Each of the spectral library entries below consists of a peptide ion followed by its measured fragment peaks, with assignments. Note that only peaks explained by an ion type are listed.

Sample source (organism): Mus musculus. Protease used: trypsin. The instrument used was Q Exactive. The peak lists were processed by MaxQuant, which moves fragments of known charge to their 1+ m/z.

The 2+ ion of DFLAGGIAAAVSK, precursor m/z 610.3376
- mz=86.097 | y=100 | ann=immonium L/I
- mz=120.081 | y=20 | ann=immonium F
- mz=129.102 | y=10 | ann=y1-H2O+
- mz=130.086 | y=3 | ann=y1-NH3+
- mz=143.118 | y=7 | ann=internal GI-CO
- mz=147.113 | y=9 | ann=y1+
- mz=157.133 | y=12 | ann=internal LA-CO
- mz=159.113 | y=6 | ann=internal VS-CO
- mz=169.097 | y=2 | ann=internal VS-H2O
- mz=171.113 | y=6 | ann=internal GI
- mz=185.128 | y=10 | ann=internal LA
- mz=187.108 | y=12 | ann=internal VS
- mz=214.118 | y=4 | ann=internal AAA
- mz=216.135 | y=3 | ann=y2-H2O+
- mz=228.135 | y=7 | ann=internal GGI
- mz=234.146 | y=15 | ann=y2+
- mz=235.108 | y=91 | ann=a2+
- mz=242.150 | y=2 | ann=internal LAG
- mz=263.103 | y=61 | ann=b2+
- mz=299.171 | y=5 | ann=internal LAGG
- mz=327.205 | y=2 | ann=internal IAAA
- mz=333.213 | y=2 | ann=y3+
- mz=376.185 | y=6 | ann=b3+
- mz=404.251 | y=7 | ann=y4+
- mz=475.288 | y=2 | ann=y5+
- mz=546.327 | y=2 | ann=y6+
- mz=773.448 | y=7 | ann=y9+
- mz=844.489 | y=9 | ann=y10+
Estimated confidence: confident, 99%